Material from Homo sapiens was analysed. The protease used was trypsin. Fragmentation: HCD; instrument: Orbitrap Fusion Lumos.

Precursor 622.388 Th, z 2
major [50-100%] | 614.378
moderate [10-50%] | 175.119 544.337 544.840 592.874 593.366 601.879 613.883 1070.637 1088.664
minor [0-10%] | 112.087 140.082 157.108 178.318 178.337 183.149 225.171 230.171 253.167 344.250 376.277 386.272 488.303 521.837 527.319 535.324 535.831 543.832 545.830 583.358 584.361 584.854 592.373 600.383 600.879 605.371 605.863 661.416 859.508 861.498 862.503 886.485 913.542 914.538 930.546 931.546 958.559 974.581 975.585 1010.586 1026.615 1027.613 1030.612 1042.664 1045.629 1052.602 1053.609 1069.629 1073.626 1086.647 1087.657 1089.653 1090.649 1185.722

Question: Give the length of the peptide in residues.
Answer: 8 residues long.

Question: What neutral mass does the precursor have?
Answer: 1242.761 Da, which is the difference m/z − 1.00728 multiplied by 2.

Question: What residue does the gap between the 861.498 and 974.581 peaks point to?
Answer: For a gap of 113.083, the match is leucine or isoleucine (L/I), with residue mass 113.084.

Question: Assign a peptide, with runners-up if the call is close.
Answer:
#1 RLLAEK(+229.16)ER	very strong, 98%

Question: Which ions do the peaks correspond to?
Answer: 175.119 -> y(1) | 661.416 -> y(3) | 861.498 -> y(5) | 974.581 -> y(6) | 1087.657 -> y(7) | 544.337 -> y(7)^2 | 583.358 -> b(5) | 535.324 -> b(7)^2 | 157.108 -> y(1)-H2O | 1070.637 -> y(7)-NH3 | 535.831 -> y(7)-NH3^2 | 253.167 -> b(2)-NH3 | 613.883 -> precursor-NH3^2 | 112.087 -> imm R-NH3 | 230.171 -> tag ion

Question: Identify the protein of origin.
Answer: Prelamin-A/C (LMNA, P02545), residues 336 to 343.

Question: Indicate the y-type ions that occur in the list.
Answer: y1, y3, y5, y6 and y7.

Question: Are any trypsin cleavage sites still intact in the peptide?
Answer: The sequence shows 2: after R1 and K6.